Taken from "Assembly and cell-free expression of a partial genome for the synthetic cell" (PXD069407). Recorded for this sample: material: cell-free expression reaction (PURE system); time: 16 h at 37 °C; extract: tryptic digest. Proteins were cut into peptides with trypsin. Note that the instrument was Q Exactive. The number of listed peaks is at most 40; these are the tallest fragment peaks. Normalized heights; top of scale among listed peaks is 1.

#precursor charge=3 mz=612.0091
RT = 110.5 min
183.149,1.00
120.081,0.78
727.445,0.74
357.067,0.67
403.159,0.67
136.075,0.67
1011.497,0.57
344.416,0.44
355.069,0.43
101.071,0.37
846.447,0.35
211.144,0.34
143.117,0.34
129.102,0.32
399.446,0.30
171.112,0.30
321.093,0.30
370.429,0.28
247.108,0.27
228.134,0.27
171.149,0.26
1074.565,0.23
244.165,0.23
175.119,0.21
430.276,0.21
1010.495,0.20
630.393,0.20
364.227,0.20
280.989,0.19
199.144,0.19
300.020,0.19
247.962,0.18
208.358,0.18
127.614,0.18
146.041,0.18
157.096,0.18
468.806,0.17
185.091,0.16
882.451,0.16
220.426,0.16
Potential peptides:
#1 VADYPFTTLVPSLGVVR 90%
Formula: C86H136N20O24; Monoisotopic mass: 1833.0036 Da; Precursor mass error: +1.0 ppm; Intensity explained: 27%; Backbone bonds with an ion: 5 of 16; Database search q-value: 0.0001; Protein: GTPase Obg (obg, Q8X9K7)
Marked peaks:
y1	175.119
y4	430.276
y6	630.393
y7	727.445
y7 2+	364.227
b2	171.112
a2	143.117
immonium F	120.081
immonium Y	136.075